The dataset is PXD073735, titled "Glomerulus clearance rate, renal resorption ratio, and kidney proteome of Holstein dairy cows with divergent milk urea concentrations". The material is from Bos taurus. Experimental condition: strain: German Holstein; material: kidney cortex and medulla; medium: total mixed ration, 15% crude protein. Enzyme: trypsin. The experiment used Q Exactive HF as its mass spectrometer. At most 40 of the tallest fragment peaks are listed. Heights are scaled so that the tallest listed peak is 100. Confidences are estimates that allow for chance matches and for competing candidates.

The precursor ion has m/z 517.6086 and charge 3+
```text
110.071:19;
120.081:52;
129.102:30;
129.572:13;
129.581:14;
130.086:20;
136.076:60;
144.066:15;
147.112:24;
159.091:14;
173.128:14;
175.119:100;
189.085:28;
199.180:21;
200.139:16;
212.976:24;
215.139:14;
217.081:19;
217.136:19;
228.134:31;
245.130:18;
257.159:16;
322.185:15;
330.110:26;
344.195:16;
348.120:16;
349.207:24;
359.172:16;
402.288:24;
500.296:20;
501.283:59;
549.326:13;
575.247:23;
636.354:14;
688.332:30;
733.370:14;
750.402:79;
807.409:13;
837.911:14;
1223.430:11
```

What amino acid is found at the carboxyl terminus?
The residue is lysine (K).

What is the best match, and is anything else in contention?
DTMLNIINSSITTK 99%

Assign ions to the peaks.
147.112 -> y1+; 349.207 -> y3+; 549.326 -> y5+; 636.354 -> y6+; 750.402 -> y7+; 217.081 -> b2+; 348.120 -> b3+; 575.247 -> b5+; 688.332 -> b6+; 129.102 -> y1-H2O+; 130.086 -> y1-NH3+; 733.370 -> y7-NH3+; 330.110 -> b3-H2O+; 189.085 -> a2+; 359.172 -> MLN internal

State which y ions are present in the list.
y1, y3, y5, y6 and y7.